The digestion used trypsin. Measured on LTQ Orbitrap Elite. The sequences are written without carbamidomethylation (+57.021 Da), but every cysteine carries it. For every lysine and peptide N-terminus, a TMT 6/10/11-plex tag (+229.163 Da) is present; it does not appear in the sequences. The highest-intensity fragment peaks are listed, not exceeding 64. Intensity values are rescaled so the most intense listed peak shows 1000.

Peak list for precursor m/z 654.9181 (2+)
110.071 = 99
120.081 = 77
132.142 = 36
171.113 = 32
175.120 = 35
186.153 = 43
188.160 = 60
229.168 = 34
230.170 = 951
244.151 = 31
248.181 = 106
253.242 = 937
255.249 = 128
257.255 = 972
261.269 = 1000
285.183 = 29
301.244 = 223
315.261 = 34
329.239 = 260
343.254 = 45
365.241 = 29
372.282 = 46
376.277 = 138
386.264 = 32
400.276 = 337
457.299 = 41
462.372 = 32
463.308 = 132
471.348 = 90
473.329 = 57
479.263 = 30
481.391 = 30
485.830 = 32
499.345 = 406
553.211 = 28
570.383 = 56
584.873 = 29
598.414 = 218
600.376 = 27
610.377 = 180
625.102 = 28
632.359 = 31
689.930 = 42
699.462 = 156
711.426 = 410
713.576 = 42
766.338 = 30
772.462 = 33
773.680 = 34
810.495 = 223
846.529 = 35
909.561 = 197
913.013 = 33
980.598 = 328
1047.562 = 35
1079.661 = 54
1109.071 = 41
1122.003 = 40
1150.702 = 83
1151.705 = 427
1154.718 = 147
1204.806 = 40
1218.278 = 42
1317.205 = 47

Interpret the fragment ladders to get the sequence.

Charge 2+ and m/z 654.9181 put the neutral mass of the precursor at 1307.822 Da.

From the C-terminus, the y series, with water plus one proton (19.018) as its origin:
y1 376.277: +357.259 = K(+229.16)
y2 463.308: +87.031 = S
y3 610.377: +147.069 = F
y4 711.426: +101.049 = T
y5 810.495: +99.069 = V
y6 909.561: +99.066 = V
y7 980.598: +71.037 = A
Between the last y ion and the whole peptide (MH+): 328.23 = V with the terminal +229.16

b-ion series, N-terminus onward, starting at 1.007 (a proton):
b1 329.239: +328.232 = V with the terminal +229.16
b2 400.276: +71.037 = A
b3 499.345: +99.069 = V
b4 598.414: +99.069 = V
b5 699.462: +101.048 = T
b6 846.529: +147.067 = F
Remainder from the last b ion to MH+ minus water: 444.29 = a gap, perhaps K(+229.16) + S

Match: VAVVTFSK, calculated mass 1307.822 Da.

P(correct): 0.99
Labelled peaks:
  120.08 immonium F
  230.17 whole tag
  301.24 a_1
  329.24 b_1
  372.28 a_2
  376.28 y_1
  400.28 b_2
  463.31 y_2
  471.35 a_3
  499.35 b_3
  598.41 b_4
  610.38 y_3
  699.46 b_5
  711.43 y_4
  810.50 y_5
  846.53 b_6
  909.56 y_6
  980.60 y_7